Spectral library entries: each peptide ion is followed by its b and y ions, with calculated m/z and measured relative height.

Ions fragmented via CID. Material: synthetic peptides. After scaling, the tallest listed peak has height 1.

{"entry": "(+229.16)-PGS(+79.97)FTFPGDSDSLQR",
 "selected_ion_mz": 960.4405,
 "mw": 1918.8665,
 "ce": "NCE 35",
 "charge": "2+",
 "mz_values": [303.18, 327.22, 384.24, 410.69, 416.26, 439.20, 487.73, 503.29, 551.24, 561.26, 611.79, 618.32, 685.32, 698.31, 705.35, 768.82, 797.33, 799.36, 820.38, 877.40, 946.43, 974.45, 1043.48, 1100.50, 1121.52, 1215.53, 1222.57, 1302.56, 1369.64, 1417.59, 1504.62, 1536.64, 1593.66, 1617.70, 1745.76],
 "intensity_values": [0.03, 0.01, 0.08, 0.03, 0.06, 0.03, 0.08, 0.75, 0.07, 0.07, 0.06, 0.16, 0.12, 0.12, 1.00, 0.14, 0.22, 0.27, 0.31, 0.37, 0.50, 0.75, 0.14, 0.09, 0.35, 0.47, 0.24, 0.08, 0.31, 0.16, 0.02, 0.02, 0.06, 0.02, 0.15],
 "annotation": ["y2", "b1", "b2", "y7(2+)", "y3", "y8(2+)", "y9(2+)", "y4", "b3", "y10(2+)", "y11(2+)", "y5", "y12(2+)", "b4", "y6", "y13(2+)", "y14(2+)", "b5", "y7", "y8", "b6", "y9", "b7", "b8", "y10", "b9", "y11", "b10", "y12", "b11", "b12", "y13", "y14", "b13", "b14"]}

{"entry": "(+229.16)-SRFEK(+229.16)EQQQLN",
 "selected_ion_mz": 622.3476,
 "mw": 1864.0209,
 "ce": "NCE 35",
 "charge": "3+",
 "mz_values": [237.16, 246.14, 374.20, 375.21, 473.30, 502.26, 553.84, 618.36, 630.32, 682.39, 746.42, 749.41, 774.92, 810.45, 866.99],
 "intensity_values": [0.14, 0.10, 0.05, 0.24, 0.10, 0.10, 0.57, 0.38, 0.05, 0.33, 0.43, 0.10, 0.05, 1.00, 0.52],
 "annotation": ["b2(2+)", "y2", "y3", "b4(2+)", "b2", "y4", "b5(2+)", "b6(2+)", "y5", "b7(2+)", "b8(2+)", "b4", "y10(2+)", "b9(2+)", "b10(2+)"]}

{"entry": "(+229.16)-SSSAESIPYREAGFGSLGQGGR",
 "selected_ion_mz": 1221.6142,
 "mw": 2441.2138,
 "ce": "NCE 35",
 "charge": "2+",
 "mz_values": [474.24, 491.27, 562.30, 587.33, 674.36, 691.35, 731.38, 776.39, 778.38, 832.93, 856.43, 876.44, 878.45, 884.94, 891.46, 928.45, 935.47, 940.97, 976.48, 985.00, 988.51, 1006.51, 1013.51, 1020.00, 1063.52, 1077.54, 1106.05, 1134.56, 1135.55, 1151.58, 1291.65, 1307.68, 1436.72, 1454.71, 1507.76, 1551.77, 1564.78, 1711.85, 1751.88, 1768.87, 1855.90, 1880.92, 1968.99],
 "intensity_values": [0.10, 0.24, 0.24, 0.14, 0.24, 0.86, 0.14, 0.10, 0.76, 0.19, 0.05, 1.00, 0.10, 0.10, 0.62, 0.14, 0.29, 0.05, 0.24, 0.19, 0.10, 0.86, 0.14, 0.14, 0.43, 0.19, 0.10, 0.57, 0.62, 0.05, 0.10, 0.14, 0.62, 0.10, 0.19, 0.48, 0.10, 0.14, 0.48, 0.14, 0.10, 0.05, 0.10],
 "annotation": ["y5", "b3", "b4", "y6", "y7", "b5", "y8", "y15(2+)", "b6", "y16(2+)", "b14(2+)", "y17(2+)", "y9", "b15(2+)", "b7", "b16(2+)", "y10", "y18(2+)", "y19(2+)", "b17(2+)", "b8", "y11", "b18(2+)", "y20(2+)", "y21(2+)", "b19(2+)", "b20(2+)", "b21(2+)", "y12", "b9", "y13", "b10", "b11", "y14", "b12", "y15", "b13", "b14", "y17", "b15", "b16", "y18", "b17"]}

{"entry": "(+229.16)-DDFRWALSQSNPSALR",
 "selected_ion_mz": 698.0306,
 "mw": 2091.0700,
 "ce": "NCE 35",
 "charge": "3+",
 "mz_values": [345.20, 382.20, 460.22, 510.76, 543.32, 567.30, 607.29, 610.82, 657.37, 674.85, 718.36, 744.40, 775.38, 816.93, 867.43, 872.46, 874.45, 902.94, 959.49, 1072.57, 1143.61, 1329.69],
 "intensity_values": [0.16, 0.11, 1.00, 0.03, 0.16, 0.05, 0.03, 0.03, 0.08, 0.03, 0.05, 0.16, 0.27, 0.05, 0.16, 0.08, 0.14, 0.14, 0.38, 0.08, 0.05, 0.08],
 "annotation": ["b1", "b4(2+)", "b2", "b6(2+)", "y5", "b7(2+)", "b3", "b8(2+)", "y6", "b9(2+)", "b10(2+)", "y7", "b11(2+)", "y14(2+)", "b13(2+)", "y8", "y15(2+)", "b14(2+)", "y9", "y10", "y11", "y12"]}

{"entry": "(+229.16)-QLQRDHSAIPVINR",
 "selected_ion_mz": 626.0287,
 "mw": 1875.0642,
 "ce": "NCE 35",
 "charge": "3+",
 "mz_values": [251.16, 289.16, 356.23, 358.23, 378.24, 402.25, 435.75, 471.31, 501.31, 503.79, 504.28, 547.80, 561.31, 583.32, 598.37, 599.37, 639.86, 688.39, 703.39, 711.45, 737.92, 755.47, 759.93, 782.49, 794.46, 851.48, 869.52, 870.50, 1006.58, 1007.56, 1094.59, 1121.61, 1165.63, 1278.71],
 "intensity_values": [0.01, 0.02, 0.01, 0.13, 0.12, 0.04, 0.96, 0.11, 0.04, 0.10, 0.19, 0.13, 0.07, 0.86, 1.00, 0.49, 0.67, 0.21, 0.07, 0.21, 0.59, 0.04, 0.30, 0.24, 0.21, 0.63, 0.20, 0.20, 0.48, 0.27, 0.11, 0.07, 0.02, 0.07],
 "annotation": ["y4(2+)", "y2", "y6(2+)", "b1", "b4(2+)", "y3", "b5(2+)", "b2", "y4", "y9(2+)", "b6(2+)", "b7(2+)", "y10(2+)", "b8(2+)", "y5", "b3", "b9(2+)", "b10(2+)", "y12(2+)", "y6", "b11(2+)", "b4", "y13(2+)", "y7", "b12(2+)", "b13(2+)", "y8", "b5", "y9", "b6", "b7", "y10", "b8", "b9"]}

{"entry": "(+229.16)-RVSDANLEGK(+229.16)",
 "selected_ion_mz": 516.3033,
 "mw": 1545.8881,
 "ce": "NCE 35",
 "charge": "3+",
 "mz_values": [217.15, 243.17, 286.69, 338.22, 344.20, 376.28, 379.72, 386.27, 430.76, 433.30, 436.74, 485.34, 488.27, 493.29, 531.79, 557.81, 562.34, 572.37, 586.32, 675.42, 687.40, 758.44, 789.47, 860.50, 872.48, 985.56, 1114.61],
 "intensity_values": [0.02, 0.03, 0.02, 0.02, 1.00, 0.13, 0.06, 0.01, 0.04, 0.85, 0.61, 0.05, 0.07, 0.40, 0.01, 0.74, 0.59, 0.04, 0.10, 0.11, 0.13, 0.02, 0.03, 0.22, 0.12, 0.02, 0.01],
 "annotation": ["y2(2+)", "b2(2+)", "b3(2+)", "y4(2+)", "b4(2+)", "y1", "b5(2+)", "b1", "y6(2+)", "y2", "b6(2+)", "b2", "y7(2+)", "b7(2+)", "y8(2+)", "b8(2+)", "y3", "b3", "b9(2+)", "y4", "b4", "b5", "y5", "y6", "b6", "b7", "b8"]}

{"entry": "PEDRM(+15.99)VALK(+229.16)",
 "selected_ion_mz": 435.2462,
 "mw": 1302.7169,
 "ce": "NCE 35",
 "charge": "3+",
 "mz_values": [227.10, 245.18, 249.62, 280.70, 323.14, 330.24, 342.13, 372.67, 376.28, 403.75, 408.19, 464.73, 481.80, 489.36, 498.23, 539.32, 560.40, 603.84, 645.27, 659.47, 744.33, 815.37],
 "intensity_values": [0.11, 0.09, 0.05, 0.02, 0.18, 0.05, 0.07, 0.45, 1.00, 0.30, 0.80, 0.18, 0.09, 0.98, 0.11, 0.57, 0.32, 0.39, 0.05, 0.02, 0.05, 0.09],
 "annotation": ["b2", "y2(2+)", "b4(2+)", "y3(2+)", "b5(2+)", "y4(2+)", "b3", "b6(2+)", "y1", "y5(2+)", "b7(2+)", "b8(2+)", "y6(2+)", "y2", "b4", "y7(2+)", "y3", "y8(2+)", "b5", "y4", "b6", "b7"]}

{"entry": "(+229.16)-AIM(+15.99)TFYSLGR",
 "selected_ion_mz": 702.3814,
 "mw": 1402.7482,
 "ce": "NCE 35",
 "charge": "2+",
 "mz_values": [232.14, 298.16, 301.21, 345.22, 414.29, 422.22, 432.26, 495.74, 552.28, 561.33, 595.32, 662.37, 742.39, 809.44, 843.44, 972.51, 990.47, 1059.54, 1103.56, 1172.62, 1229.64],
 "intensity_values": [0.04, 0.03, 0.65, 0.25, 0.58, 0.01, 0.17, 0.05, 0.08, 0.31, 0.33, 1.00, 0.39, 0.52, 0.37, 0.37, 0.33, 0.21, 0.31, 0.14, 0.62],
 "annotation": ["y2", "y5(2+)", "b1", "y3", "b2", "y7(2+)", "y4", "y8(2+)", "y9(2+)", "b3", "y5", "b4", "y6", "b5", "y7", "b6", "y8", "b7", "y9", "b8", "b9"]}

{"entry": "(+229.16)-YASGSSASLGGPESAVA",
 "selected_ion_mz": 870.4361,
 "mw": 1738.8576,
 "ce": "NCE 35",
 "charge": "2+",
 "mz_values": [393.23, 464.27, 551.30, 573.29, 608.32, 630.31, 687.33, 695.36, 782.39, 800.41, 853.43, 887.45, 940.46, 958.48, 1045.52, 1053.54, 1110.56, 1132.55, 1167.58, 1276.60, 1393.68, 1551.75],
 "intensity_values": [0.05, 0.16, 0.05, 0.11, 0.05, 0.11, 0.57, 0.08, 0.14, 0.14, 0.46, 0.24, 0.24, 0.03, 0.08, 1.00, 0.30, 0.03, 0.16, 0.08, 0.05, 0.03],
 "annotation": ["b1", "b2", "b3", "y6", "b4", "y7", "y8", "b5", "b6", "y9", "b7", "y10", "b8", "y11", "y12", "b9", "b10", "y13", "b11", "y15", "b13", "b15"]}

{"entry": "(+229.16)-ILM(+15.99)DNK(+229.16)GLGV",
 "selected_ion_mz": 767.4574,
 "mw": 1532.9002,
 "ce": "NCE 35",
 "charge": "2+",
 "mz_values": [343.25, 456.34, 466.27, 539.79, 595.35, 596.33, 603.37, 623.87, 680.41, 702.47, 708.92, 718.40, 816.51, 832.44, 931.54, 1078.58, 1191.66, 1359.81],
 "intensity_values": [0.24, 0.20, 0.01, 0.05, 0.15, 0.06, 0.07, 0.18, 0.79, 0.08, 0.36, 0.78, 1.00, 0.06, 0.12, 0.11, 0.20, 0.03],
 "annotation": ["b1", "b2", "y7(2+)", "y8(2+)", "b6(2+)", "y9(2+)", "b3", "b7(2+)", "b8(2+)", "y5", "b9(2+)", "b4", "y6", "b5", "y7", "y8", "y9", "b8"]}

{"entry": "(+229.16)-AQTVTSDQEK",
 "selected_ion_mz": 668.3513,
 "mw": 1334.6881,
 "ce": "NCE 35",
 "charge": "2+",
 "mz_values": [276.16, 301.21, 303.64, 354.16, 404.21, 429.27, 454.22, 518.25, 519.24, 530.31, 606.27, 629.38, 707.32, 730.43, 806.39, 817.46, 907.44, 932.49, 1035.50, 1060.55, 1189.59],
 "intensity_values": [0.06, 0.11, 0.03, 0.03, 0.14, 0.13, 0.03, 0.03, 0.06, 0.20, 0.19, 0.59, 0.18, 0.37, 0.04, 0.17, 0.09, 1.00, 0.12, 0.24, 0.36],
 "annotation": ["y2", "b1", "y5(2+)", "y6(2+)", "y3", "b2", "y8(2+)", "y9(2+)", "y4", "b3", "y5", "b4", "y6", "b5", "y7", "b6", "y8", "b7", "y9", "b8", "b9"]}

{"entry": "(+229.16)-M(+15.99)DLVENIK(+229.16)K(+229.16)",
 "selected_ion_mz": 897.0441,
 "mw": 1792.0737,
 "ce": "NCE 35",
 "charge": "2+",
 "mz_values": [376.28, 377.21, 480.83, 492.23, 545.36, 594.89, 605.32, 651.43, 704.39, 708.94, 733.53, 833.43, 846.62, 947.47, 960.66, 1060.55, 1089.70, 1188.77, 1301.86, 1416.88, 1417.81],
 "intensity_values": [0.43, 0.07, 0.09, 0.30, 0.07, 0.01, 0.13, 1.00, 0.22, 0.22, 0.34, 0.27, 0.16, 0.09, 0.61, 0.15, 0.39, 0.24, 0.76, 0.19, 0.29],
 "annotation": ["y1", "b1", "y4(2+)", "b2", "y5(2+)", "y6(2+)", "b3", "y7(2+)", "b4", "y8(2+)", "y2", "b5", "y3", "b6", "y4", "b7", "y5", "y6", "y7", "y8", "b8"]}

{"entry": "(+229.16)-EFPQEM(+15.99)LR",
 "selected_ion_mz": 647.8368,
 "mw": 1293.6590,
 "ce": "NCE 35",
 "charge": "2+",
 "mz_values": [359.21, 506.28, 789.39, 860.44],
 "intensity_values": [1.00, 1.00, 0.50, 0.50],
 "annotation": ["b1", "b2", "y6", "b5"]}

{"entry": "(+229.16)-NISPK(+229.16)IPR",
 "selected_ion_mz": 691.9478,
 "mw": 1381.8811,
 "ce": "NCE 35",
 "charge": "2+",
 "mz_values": [272.17, 344.21, 385.26, 420.29, 457.30, 463.80, 499.82, 520.34, 544.33, 556.37, 604.89, 641.38, 742.51, 839.57, 926.60, 998.64, 1039.68, 1111.72, 1208.78],
 "intensity_values": [0.20, 0.70, 0.02, 0.10, 0.56, 0.07, 0.31, 0.11, 0.46, 0.59, 0.15, 0.18, 0.06, 0.66, 1.00, 0.13, 0.39, 0.32, 0.16],
 "annotation": ["y2", "b1", "y3", "y5(2+)", "b2", "y6(2+)", "b5(2+)", "y7(2+)", "b3", "b6(2+)", "b7(2+)", "b4", "y4", "y5", "y6", "b5", "y7", "b6", "b7"]}